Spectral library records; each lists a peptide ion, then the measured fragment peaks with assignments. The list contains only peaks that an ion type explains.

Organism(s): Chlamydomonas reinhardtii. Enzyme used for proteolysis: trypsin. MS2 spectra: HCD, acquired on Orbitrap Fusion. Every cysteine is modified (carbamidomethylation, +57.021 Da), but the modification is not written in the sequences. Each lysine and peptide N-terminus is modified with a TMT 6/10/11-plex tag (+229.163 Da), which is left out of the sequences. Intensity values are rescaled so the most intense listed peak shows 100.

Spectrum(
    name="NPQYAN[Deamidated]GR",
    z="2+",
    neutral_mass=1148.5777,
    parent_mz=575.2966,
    masses=[136.075, 158.093, 175.119, 215.115, 226.120, 230.170, 232.141, 316.219, 329.157, 330.140, 344.213, 347.168, 401.179, 403.692, 418.205, 541.332, 566.295, 566.785, 569.326, 581.269, 704.396, 709.324, 732.390, 775.435, 789.351, 803.427, 806.381, 901.425, 918.453],
    heights=[2, 4, 9, 5, 4, 17, 100, 11, 4, 7, 39, 14, 2, 2, 2, 3, 3, 7, 13, 4, 5, 2, 18, 2, 2, 15, 33, 4, 53],
    ann=["immonium Y", "y1-NH3+", "y1+", "y2-NH3+", "int. PQ", "tag ion", "y2+", "a1+", "y3-H2O+", "y3-NH3+", "b1+", "y3+", "y4-NH3+", "y7++", "y4+", "a3+", "prec-H2O++", "prec-NH3++", "b3+", "y5+", "a4+", "y6+", "b4+", "a5+", "y7-NH3+", "b5+", "y7+", "b6-NH3+", "b6+"]
)
Certainty: 99%

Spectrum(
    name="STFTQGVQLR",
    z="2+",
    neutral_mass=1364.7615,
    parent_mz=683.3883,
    masses=[158.091, 175.119, 230.170, 271.177, 289.206, 317.202, 416.260, 418.250, 537.323, 565.317, 572.355, 666.372, 674.388, 700.410, 794.424, 801.459, 851.449, 922.518, 948.528, 950.516, 1049.576, 1078.574],
    heights=[17, 68, 99, 20, 18, 34, 12, 22, 12, 26, 24, 31, 65, 20, 42, 30, 100, 21, 45, 78, 58, 54],
    ann=["y1-NH3+", "y1+", "tag ion", "y2-NH3+", "a1+", "b1+", "y3+", "b2+", "a3+", "b3+", "y5+", "b4+", "prec-H2O++", "y6+", "b5+", "y7+", "b6+", "a7+", "y8+", "b7+", "y9+", "b8+"]
)
Certainty: 99%

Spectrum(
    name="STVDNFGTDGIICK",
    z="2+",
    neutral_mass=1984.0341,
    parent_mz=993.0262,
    masses=[120.080, 230.170, 317.202, 376.276, 418.253, 517.321, 536.307, 632.346, 649.391, 746.392, 819.499, 865.467, 893.468, 934.522, 950.486, 984.022, 984.517, 1035.573, 1092.588, 1166.554, 1223.579, 1239.656, 1308.657, 1336.661, 1353.706, 1449.729, 1468.727],
    heights=[14, 67, 22, 40, 12, 23, 59, 100, 46, 30, 94, 14, 31, 16, 15, 43, 61, 13, 31, 66, 24, 21, 13, 20, 50, 10, 17],
    ann=["immonium F", "tag ion", "b1+", "y1+", "b2+", "b3+", "y2+", "b4+", "y3+", "b5+", "y5+", "a6+", "b6+", "y6+", "b7+", "prec-H2O++", "prec-NH3++", "y7+", "y8+", "b9+", "b10+", "y9+", "a11+", "b11+", "y10+", "b12+", "y11+"]
)
Certainty: 99%